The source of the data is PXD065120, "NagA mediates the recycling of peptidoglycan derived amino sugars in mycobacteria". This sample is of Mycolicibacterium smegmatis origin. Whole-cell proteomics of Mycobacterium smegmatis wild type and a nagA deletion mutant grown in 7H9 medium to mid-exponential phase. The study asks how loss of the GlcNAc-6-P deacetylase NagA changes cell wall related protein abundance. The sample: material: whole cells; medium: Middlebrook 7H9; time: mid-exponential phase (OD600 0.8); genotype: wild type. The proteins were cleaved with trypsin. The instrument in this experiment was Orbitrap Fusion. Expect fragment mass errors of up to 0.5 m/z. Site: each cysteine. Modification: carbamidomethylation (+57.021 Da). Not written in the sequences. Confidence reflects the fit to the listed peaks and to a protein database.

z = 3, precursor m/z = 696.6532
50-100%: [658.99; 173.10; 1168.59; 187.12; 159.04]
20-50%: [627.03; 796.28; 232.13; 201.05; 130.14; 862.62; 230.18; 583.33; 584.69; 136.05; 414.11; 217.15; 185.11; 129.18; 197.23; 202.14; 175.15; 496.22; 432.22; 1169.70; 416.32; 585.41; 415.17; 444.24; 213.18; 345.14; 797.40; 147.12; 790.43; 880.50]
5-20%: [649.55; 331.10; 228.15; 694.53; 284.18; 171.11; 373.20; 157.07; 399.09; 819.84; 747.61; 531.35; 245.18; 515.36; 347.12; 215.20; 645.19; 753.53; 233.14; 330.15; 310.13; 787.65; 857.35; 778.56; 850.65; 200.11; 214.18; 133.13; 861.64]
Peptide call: NDDSVLGAPFQM(ox)VDHVDGR, almost certain
PTMs: oxidation on M12
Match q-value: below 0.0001
Species: Mycolicibacterium smegmatis
Neutral mass: 2086.938 Da
Matched peaks:
y1-H2O: 157.07
y1: 175.15
b2: 230.18
y2: 232.13
y3-NH3: 330.15
b3: 345.14
y3: 347.12
b4-H2O: 414.11
b4: 432.22
b5: 531.35
y5: 583.33
y11++: 658.99
y12++: 694.53
b14++: 753.53
y7: 797.40
b16-H2O++: 862.62